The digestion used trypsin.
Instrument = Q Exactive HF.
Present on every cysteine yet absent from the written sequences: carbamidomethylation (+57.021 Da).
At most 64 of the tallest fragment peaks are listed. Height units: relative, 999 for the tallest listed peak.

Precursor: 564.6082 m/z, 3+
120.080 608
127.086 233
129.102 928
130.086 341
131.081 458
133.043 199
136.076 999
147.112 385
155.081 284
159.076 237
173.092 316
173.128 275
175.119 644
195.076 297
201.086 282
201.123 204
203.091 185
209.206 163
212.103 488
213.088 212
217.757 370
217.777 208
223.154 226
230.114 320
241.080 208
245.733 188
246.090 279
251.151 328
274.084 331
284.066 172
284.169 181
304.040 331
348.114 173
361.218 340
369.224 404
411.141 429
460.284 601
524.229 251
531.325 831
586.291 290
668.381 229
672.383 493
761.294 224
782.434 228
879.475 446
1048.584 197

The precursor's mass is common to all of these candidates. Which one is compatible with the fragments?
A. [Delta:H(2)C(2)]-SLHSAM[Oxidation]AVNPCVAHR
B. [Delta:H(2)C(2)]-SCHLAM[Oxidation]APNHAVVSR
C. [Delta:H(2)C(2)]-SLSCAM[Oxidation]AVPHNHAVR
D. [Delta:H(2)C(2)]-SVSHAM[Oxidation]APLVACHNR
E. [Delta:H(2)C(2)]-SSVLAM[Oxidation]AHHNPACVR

Option B, [Delta:H(2)C(2)]-SCHLAM[Oxidation]APNHAVVSR. In terms of matched b and y ions, the counts are 1 for A, 10 for B, 1 for C, 1 for D and 2 for E.

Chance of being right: 90%
Identified fragments: 133.043 [imm C(cam)]; 175.119 [y1]; 246.090 [a2]; 274.084 [b2]; 361.218 [y3]; 411.141 [b3]; 460.284 [y4]; 524.229 [b4]; 531.325 [y5]; 668.381 [y6]; 782.434 [y7]; 879.475 [y8]